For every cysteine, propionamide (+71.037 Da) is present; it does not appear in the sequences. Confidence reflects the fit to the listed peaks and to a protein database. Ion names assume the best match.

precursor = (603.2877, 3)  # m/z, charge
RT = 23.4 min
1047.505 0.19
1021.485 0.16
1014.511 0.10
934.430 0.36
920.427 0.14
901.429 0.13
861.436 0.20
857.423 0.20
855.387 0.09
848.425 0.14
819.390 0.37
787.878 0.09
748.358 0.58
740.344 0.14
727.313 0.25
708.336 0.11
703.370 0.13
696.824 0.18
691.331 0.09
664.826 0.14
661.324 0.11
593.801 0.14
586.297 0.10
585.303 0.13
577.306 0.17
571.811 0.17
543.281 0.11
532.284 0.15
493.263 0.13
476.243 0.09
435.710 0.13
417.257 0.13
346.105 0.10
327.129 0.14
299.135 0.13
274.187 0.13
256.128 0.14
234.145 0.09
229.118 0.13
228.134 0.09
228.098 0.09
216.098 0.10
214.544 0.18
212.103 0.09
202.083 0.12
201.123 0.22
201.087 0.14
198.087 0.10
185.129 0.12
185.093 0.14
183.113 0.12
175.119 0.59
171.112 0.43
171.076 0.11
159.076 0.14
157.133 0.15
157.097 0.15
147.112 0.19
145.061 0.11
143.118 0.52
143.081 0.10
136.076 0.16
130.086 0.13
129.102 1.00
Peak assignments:
  147.11 y1 +K
  417.26 y3 +RN
  532.28 y4 +D
  661.32 y5 +E
  819.39 y7 +SA
  1047.51 y9 +ID
  696.82 y12²⁺ +PTM[Oxidation]
  740.34 y13²⁺ +S
  171.11 b2 +VA
  228.13 b3 +G
  129.10 y1-H2O
  130.09 y1-NH3
  664.83 y12-CH4SO²⁺
  708.34 y13-CH4SO²⁺
  143.12 a2
Call: VAGTSPTM[Oxidation]IDSAEDRNK, firm
Modified residues: oxidation on M8; Chemical formula: C72H122N22O30S; Precursor error: -0.3 ppm; Backbone bonds with an ion: 10 of 16; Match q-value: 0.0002; Neutral mass: 1806.841 Da

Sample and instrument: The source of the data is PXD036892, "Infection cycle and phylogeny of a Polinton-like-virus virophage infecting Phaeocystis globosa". The study isolates and characterises a virophage (PgVV-14T) that co-infects the alga Phaeocystis globosa together with the giant virus PgV-14T. Proteomics was done on purified viral particles, a virophage-only lysate, and infected versus control cells at early, middle and late infection (4, 6 and 8 h). Conditions of this sample: method: Q Exactive HF. Proteins were cut into peptides with trypsin. The fragmentation method was HCD.